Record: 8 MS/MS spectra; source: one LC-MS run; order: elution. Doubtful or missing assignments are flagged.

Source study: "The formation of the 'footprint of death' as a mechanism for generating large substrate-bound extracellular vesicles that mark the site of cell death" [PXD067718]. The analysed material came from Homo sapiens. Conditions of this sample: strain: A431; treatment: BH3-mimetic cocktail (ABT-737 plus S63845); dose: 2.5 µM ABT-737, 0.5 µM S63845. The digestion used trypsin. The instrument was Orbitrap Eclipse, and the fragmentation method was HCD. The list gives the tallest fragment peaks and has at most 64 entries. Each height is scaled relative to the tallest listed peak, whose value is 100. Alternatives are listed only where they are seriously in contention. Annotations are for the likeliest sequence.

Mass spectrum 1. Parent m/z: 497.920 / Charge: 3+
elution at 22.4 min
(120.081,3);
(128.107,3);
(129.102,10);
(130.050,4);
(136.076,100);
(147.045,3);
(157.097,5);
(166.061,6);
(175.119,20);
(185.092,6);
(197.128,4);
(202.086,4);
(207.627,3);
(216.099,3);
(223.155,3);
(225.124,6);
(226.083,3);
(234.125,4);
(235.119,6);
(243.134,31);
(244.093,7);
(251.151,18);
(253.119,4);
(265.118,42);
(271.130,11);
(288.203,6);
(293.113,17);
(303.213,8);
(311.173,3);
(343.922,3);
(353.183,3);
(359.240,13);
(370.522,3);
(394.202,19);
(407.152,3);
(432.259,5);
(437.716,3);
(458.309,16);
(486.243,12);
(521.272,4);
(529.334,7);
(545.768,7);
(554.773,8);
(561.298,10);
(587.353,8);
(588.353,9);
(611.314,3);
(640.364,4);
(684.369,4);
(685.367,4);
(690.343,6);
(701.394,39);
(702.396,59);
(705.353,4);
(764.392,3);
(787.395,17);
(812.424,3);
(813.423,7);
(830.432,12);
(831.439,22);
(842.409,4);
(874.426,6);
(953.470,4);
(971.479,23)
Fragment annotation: [(175.12, "y1 +R"), (303.21, "y2 +K"), (432.26, "y3 +E"), (561.30, "y4 +E"), (690.34, "y5 +E"), (787.40, "y6 +P"), (394.20, "y6^2"), (874.43, "y7 +S"), (437.72, "y7^2"), (971.48, "y8 +P"), (486.24, "y8^2"), (554.77, "y9^2 +H"), (611.31, "y10^2 +L"), (271.13, "b2 +[Acetyl]-DL"), (521.27, "b4 +LH"), (705.35, "b6 +PS"), (353.18, "b6^2"), (207.63, "y3-H2O^2"), (953.47, "y8-H2O"), (545.77, "y9-H2O^2"), (253.12, "b2-H2O"), (130.05, "a1"), (243.13, "a2")]
What it could be:
- [Acetyl]-DLLHPSPEEEKR | 75%

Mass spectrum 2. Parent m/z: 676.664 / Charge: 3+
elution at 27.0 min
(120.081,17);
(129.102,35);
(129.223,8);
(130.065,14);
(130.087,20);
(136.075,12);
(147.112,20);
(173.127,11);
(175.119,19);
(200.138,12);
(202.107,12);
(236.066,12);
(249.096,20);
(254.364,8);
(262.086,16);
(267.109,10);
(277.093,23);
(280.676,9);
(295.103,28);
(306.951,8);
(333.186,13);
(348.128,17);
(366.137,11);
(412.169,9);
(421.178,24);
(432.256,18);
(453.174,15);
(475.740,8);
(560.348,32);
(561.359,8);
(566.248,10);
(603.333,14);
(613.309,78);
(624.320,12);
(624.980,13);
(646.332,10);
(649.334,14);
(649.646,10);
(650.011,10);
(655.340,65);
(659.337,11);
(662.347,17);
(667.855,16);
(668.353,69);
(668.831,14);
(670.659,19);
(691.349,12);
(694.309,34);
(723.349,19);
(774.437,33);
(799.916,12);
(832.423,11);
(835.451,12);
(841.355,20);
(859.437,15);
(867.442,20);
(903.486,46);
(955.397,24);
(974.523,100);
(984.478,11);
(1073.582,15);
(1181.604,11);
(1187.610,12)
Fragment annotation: [(175.12, "y1 +R"), (333.19, "y3 +TG"), (432.26, "y4 +V"), (560.35, "y5 +K"), (280.68, "y5^2"), (774.44, "y7 +VD"), (903.49, "y8 +E"), (974.52, "y9 +A"), (1073.58, "y10 +V"), (867.44, "y16^2"), (624.32, "y17^3 +H"), (295.10, "b2 +[Acetyl]-DH"), (366.14, "b3 +A"), (453.17, "b4 +S"), (566.25, "b5 +I"), (694.31, "b6 +Q"), (841.36, "b7 +M[Oxidation]"), (421.18, "b7^2"), (955.40, "b8 +N"), (659.34, "y12-NH3^2"), (723.35, "y13-NH3^2"), (277.09, "b2-H2O"), (348.13, "b3-H2O"), (412.17, "b7-H2O^2"), (267.11, "a2"), (670.66, "precursor-H2O^3"), (262.09, "int M[Oxidation]N")]
What it could be:
- [Acetyl]-DHASIQM[Oxidation]NVAEVDKVTGR | 80%

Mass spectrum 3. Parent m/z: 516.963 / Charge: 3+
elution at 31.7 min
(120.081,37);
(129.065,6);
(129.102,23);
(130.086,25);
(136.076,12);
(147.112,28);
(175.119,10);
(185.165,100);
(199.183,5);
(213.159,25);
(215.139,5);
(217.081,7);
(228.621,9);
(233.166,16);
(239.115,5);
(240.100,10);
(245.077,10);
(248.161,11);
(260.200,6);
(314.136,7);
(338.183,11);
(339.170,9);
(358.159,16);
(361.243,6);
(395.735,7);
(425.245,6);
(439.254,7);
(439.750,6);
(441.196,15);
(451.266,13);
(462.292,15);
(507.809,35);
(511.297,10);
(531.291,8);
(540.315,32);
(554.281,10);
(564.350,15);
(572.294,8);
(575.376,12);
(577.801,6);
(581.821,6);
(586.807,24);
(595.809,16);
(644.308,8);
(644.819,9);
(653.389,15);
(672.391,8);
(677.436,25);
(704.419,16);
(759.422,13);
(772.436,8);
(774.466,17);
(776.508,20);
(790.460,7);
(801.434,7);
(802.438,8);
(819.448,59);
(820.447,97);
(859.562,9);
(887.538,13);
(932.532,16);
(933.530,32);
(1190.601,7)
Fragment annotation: [(147.11, "y1 +K"), (672.39, "y6"), (759.42, "y7 +S"), (540.32, "b4"), (653.39, "b5 +L"), (790.46, "b6 +H"), (395.74, "b6^2"), (439.25, "b7^2 +S"), (531.29, "b9^2 +PS"), (1190.60, "b10 +E"), (595.81, "b10^2"), (129.10, "y1-H2O"), (130.09, "y1-NH3"), (554.28, "y10-NH3^2"), (772.44, "b6-H2O"), (586.81, "b10-H2O^2"), (511.30, "precursor-NH3^3"), (314.14, "int PSE"), (338.18, "int LHS")]
What it could be:
- [Acetyl]-RLIDLHSPSEIVK | 55%

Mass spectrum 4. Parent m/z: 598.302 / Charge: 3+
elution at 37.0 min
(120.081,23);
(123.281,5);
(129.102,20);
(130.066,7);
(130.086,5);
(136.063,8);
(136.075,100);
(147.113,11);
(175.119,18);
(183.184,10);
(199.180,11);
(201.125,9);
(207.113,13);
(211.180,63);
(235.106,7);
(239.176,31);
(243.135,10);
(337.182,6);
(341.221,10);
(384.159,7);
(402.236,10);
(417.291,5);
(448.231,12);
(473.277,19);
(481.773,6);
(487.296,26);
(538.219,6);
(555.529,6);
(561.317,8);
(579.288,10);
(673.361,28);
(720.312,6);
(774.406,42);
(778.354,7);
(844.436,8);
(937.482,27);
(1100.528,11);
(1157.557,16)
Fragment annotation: [(175.12, "y1 +R"), (487.30, "y4 +PSK"), (673.36, "y6 +GE"), (337.18, "y6^2"), (774.41, "y7 +T"), (937.48, "y8 +Y"), (1100.53, "y9 +Y"), (1157.56, "y10 +G"), (579.29, "y10^2"), (239.18, "b2 +[Delta:H(2)C(2)]-VL"), (402.24, "b3 +Y"), (473.28, "b4 +A"), (211.18, "a2"), (207.11, "int YA-CO"), (235.11, "int YA"), (136.08, "immonium Y")]
What it could be:
- [Delta:H(2)C(2)]-VLYAYGYYTGEPSKR | 85%

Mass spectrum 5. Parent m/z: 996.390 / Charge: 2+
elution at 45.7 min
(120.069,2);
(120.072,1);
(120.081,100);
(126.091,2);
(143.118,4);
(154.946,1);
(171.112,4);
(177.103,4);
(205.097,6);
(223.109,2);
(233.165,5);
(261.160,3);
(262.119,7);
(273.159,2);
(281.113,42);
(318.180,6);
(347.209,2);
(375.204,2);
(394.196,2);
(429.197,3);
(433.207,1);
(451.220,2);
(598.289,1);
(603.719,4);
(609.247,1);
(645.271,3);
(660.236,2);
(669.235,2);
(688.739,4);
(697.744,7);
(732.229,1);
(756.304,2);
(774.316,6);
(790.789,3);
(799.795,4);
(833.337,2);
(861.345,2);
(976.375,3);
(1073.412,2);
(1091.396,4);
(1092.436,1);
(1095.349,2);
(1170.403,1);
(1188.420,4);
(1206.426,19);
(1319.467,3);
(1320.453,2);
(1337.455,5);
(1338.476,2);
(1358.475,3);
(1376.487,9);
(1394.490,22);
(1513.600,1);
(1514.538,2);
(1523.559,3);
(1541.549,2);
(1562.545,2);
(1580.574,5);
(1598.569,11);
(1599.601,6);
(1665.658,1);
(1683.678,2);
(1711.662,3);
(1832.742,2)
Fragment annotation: [(281.11, "y2 +FD"), (394.20, "y3 +L"), (451.22, "y4 +G"), (598.29, "y5 +F"), (171.11, "b1 +[Acetyl]-K"), (429.20, "b3 +EE"), (645.27, "b5 +SE"), (774.32, "b6 +E"), (861.35, "b7 +S"), (976.38, "b8 +D"), (1091.40, "b9 +D"), (1206.43, "b10 +D"), (603.72, "b10^2"), (1337.46, "b11 +M"), (669.24, "b11^2"), (1394.49, "b12 +G"), (697.74, "b12^2"), (1541.55, "b13 +F"), (1598.57, "b14 +G"), (799.80, "b14^2"), (1711.66, "b15 +L"), (433.21, "y4-H2O"), (756.30, "b6-H2O"), (1188.42, "b10-H2O"), (1319.47, "b11-H2O"), (1320.45, "b11-NH3"), (660.24, "b11-H2O^2"), (1376.49, "b12-H2O"), (688.74, "b12-H2O^2"), (1523.56, "b13-H2O"), (1580.57, "b14-H2O"), (790.79, "b14-H2O^2"), (143.12, "a1"), (177.10, "int GF-CO"), (205.10, "int GF"), (233.17, "int LF-CO"), (261.16, "int LF"), (262.12, "int GFG"), (318.18, "int FGL"), (375.20, "int GFGL"), (120.08, "immonium F")]
What it could be:
- [Acetyl]-KEESEESDDDMGFGLFD | 75%

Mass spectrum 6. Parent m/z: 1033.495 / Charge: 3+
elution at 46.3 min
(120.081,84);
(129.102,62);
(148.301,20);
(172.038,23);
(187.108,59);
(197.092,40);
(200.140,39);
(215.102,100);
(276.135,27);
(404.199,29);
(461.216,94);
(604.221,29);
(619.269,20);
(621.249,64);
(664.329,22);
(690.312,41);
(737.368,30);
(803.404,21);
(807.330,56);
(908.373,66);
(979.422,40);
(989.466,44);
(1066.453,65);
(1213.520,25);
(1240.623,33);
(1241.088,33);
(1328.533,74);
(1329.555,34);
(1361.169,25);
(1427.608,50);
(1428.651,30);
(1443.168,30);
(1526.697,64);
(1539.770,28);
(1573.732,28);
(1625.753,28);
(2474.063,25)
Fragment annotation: [(404.20, "y3 +PC[Carbamidomethyl]K"), (461.22, "y4 +G"), (621.25, "y5 +C[Carbamidomethyl]"), (807.33, "y6 +W"), (908.37, "y7 +T"), (979.42, "y8 +A"), (1066.45, "y9 +S"), (1213.52, "y10 +F"), (1328.53, "y11 +D"), (1427.61, "y12 +V"), (1526.70, "y13 +V"), (1625.75, "y14 +V"), (1240.62, "y23^2"), (215.10, "b2 +[Acetyl]-TA"), (619.27, "b5 +FQE"), (690.31, "b6 +A"), (803.40, "b7 +L"), (989.47, "b9 +DA"), (737.37, "b14^2"), (129.10, "y1-H2O"), (604.22, "y5-NH3"), (197.09, "b2-H2O"), (187.11, "a2"), (276.14, "int FQ"), (120.08, "immonium F")]
What it could be:
- [Acetyl]-TAFQEALDAAGDKLVVVDFSATWC[Carbamidomethyl]GPC[Carbamidomethyl]K | 85%

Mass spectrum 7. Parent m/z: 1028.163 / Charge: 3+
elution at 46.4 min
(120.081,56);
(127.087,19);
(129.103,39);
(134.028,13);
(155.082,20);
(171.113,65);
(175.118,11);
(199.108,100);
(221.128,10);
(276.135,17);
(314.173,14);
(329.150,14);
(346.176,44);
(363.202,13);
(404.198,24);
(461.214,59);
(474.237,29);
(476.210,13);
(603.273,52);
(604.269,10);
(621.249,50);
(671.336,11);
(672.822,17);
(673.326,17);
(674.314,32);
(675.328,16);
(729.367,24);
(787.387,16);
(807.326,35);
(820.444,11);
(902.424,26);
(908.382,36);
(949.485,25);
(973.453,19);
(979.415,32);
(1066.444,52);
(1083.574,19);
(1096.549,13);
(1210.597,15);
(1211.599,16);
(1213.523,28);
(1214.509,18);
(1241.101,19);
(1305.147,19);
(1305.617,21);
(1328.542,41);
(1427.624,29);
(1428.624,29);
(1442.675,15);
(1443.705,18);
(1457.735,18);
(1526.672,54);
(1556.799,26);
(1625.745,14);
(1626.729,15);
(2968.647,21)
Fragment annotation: [(404.20, "y3 +PC[Carbamidomethyl]K"), (461.21, "y4 +G"), (621.25, "y5 +C[Carbamidomethyl]"), (807.33, "y6 +W"), (908.38, "y7 +T"), (979.42, "y8 +A"), (1066.44, "y9 +S"), (1213.52, "y10 +F"), (1328.54, "y11 +D"), (1427.62, "y12 +V"), (1526.67, "y13 +V"), (1625.75, "y14 +V"), (1305.15, "y24^2"), (1442.68, "y26^2 +FQ"), (199.11, "b2 +[Delta:H(2)C(2)]-TA"), (346.18, "b3 +F"), (474.24, "b4 +Q"), (603.27, "b5 +E"), (674.31, "b6 +A"), (787.39, "b7 +L"), (902.42, "b8 +D"), (973.45, "b9 +A"), (672.82, "b13^2"), (1457.74, "b14 +L"), (729.37, "b14^2"), (1556.80, "b15 +V"), (129.10, "y1-H2O"), (171.11, "a2"), (127.09, "int GP-CO"), (155.08, "int GP"), (276.14, "int FQ"), (314.17, "int EAL"), (120.08, "immonium F"), (673.33, "b13^2 isotope"), (1428.62, "y12 isotope")]
What it could be:
- [Delta:H(2)C(2)]-TAFQEALDAAGDKLVVVDFSATWC[Carbamidomethyl]GPC[Carbamidomethyl]K | 85%

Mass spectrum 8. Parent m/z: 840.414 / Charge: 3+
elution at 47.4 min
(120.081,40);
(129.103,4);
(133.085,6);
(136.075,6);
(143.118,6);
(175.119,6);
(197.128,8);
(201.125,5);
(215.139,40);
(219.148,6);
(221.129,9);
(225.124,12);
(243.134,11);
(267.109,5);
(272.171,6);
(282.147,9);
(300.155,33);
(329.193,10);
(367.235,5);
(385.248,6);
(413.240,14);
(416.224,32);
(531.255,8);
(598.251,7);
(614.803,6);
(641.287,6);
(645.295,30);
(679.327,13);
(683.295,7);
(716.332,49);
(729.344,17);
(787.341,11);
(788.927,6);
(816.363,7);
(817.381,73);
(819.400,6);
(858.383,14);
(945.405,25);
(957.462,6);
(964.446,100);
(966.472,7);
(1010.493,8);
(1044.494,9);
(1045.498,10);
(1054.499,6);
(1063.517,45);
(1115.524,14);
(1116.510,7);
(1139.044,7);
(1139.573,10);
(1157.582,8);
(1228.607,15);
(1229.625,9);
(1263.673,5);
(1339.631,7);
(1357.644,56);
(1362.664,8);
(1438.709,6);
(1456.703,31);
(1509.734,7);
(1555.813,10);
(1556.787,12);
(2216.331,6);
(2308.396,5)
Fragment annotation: [(175.12, "y1 +R"), (272.17, "y2 +P"), (329.19, "y3 +G"), (416.22, "y4 +S"), (531.26, "y5 +D"), (645.30, "y6 +N"), (716.33, "y7 +A"), (817.38, "y8 +T"), (964.45, "y9 +F"), (1063.52, "y10 +V"), (1362.66, "y13 +AEV"), (1509.73, "y14 +F"), (1139.04, "y21^2"), (243.13, "b2 +[Acetyl]-SL"), (300.16, "b3 +G"), (413.24, "b4 +I"), (1010.49, "b9"), (1228.61, "b11 +FA"), (614.80, "b11^2"), (1357.64, "b12 +E"), (679.33, "b12^2"), (1456.70, "b13 +V"), (1045.50, "y10-H2O"), (225.12, "b2-H2O"), (282.15, "b3-H2O"), (1339.63, "b12-H2O"), (1438.71, "b13-H2O"), (1115.52, "b21-H2O^2"), (215.14, "a2"), (201.13, "int IS"), (267.11, "int HE"), (120.08, "immonium F")]
What it could be:
- [Acetyl]-SLGISPFHEFAEVVFTANDSGPR | 80%